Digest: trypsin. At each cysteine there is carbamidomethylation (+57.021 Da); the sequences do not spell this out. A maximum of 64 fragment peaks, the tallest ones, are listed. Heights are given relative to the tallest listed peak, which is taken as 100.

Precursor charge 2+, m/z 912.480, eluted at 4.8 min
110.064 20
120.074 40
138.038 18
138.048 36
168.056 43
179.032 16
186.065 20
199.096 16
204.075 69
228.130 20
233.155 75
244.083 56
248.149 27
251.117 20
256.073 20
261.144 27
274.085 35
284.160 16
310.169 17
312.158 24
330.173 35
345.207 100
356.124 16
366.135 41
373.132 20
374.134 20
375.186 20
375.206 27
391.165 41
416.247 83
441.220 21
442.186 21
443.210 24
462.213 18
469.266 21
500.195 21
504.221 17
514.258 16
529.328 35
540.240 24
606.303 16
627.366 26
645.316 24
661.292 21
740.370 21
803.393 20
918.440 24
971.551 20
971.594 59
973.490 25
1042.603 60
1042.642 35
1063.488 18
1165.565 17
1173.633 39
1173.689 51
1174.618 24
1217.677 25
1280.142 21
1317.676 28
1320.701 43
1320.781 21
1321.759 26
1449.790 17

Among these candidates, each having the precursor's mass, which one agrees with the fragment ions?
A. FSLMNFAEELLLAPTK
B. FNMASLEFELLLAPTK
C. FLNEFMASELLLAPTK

Candidate C.

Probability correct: 99%
Interpreted peaks: {"345.207": "y3+", "375.206": "b3+", "416.247": "y4+", "529.328": "y5+", "971.594": "y9+", "1042.603": "y10+", "1173.633": "y11+", "1320.701": "y12+", "1449.790": "y13+"}